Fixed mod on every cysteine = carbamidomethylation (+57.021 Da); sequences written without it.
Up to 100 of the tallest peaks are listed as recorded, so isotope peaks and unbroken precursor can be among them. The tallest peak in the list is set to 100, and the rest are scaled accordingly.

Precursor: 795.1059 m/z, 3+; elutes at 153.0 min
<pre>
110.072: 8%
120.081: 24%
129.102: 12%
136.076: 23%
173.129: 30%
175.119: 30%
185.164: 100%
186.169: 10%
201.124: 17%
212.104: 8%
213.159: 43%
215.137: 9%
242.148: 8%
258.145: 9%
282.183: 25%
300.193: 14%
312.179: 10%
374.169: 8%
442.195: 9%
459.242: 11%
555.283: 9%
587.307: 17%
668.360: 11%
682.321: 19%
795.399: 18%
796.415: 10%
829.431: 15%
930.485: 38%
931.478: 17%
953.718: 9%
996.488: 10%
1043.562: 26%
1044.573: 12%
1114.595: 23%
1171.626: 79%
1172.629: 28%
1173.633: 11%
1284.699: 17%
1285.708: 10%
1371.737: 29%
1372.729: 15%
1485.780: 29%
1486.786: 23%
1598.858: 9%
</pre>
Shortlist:
* LVSLDSGLLNSLGALTELQFHR - 99%
PTMs: none
Chemical formula: C106H175N29O33
Calculated monoisotopic mass: 2382.2907 Da
Share of listed intensity explained: 82%
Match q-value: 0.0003
From protein: Platelet glycoprotein V (GP5, P40197)
Position in protein: 206-227
What each peak is: 175.119 y1, 312.179 y2, 459.242 y3, 587.307 y4, 829.431 y6, 930.485 y7, 1043.562 y8, 1114.595 y9, 1171.626 y10, 1284.699 y11, 1371.737 y12, 1485.780 y13, 1598.858 y14, 213.159 b2, 300.193 b3, 282.183 b3-H2O, 185.164 a2, 173.129 int. SL-CO, 201.124 int. SL, 215.137 int. LT, 242.148 int. LQ, 258.145 int. SGL, 110.072 imm. H, 120.081 imm. F, 186.169 a2 isotope, 1044.573 y8 isotope, 1172.629 y10 isotope, 1173.633 y10 2nd isotope, 1285.708 y11 isotope, 1372.729 y12 isotope, 1486.786 y13 isotope

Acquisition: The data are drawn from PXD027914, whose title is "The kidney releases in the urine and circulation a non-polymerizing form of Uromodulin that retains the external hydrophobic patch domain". The analysed material came from Homo sapiens. The sample: material: urine; method: Orbitrap Exploris 480, FAIMS 3 compensation voltages, 180 min gradient. enzyme=trypsin. The data were collected using HCD fragmentation.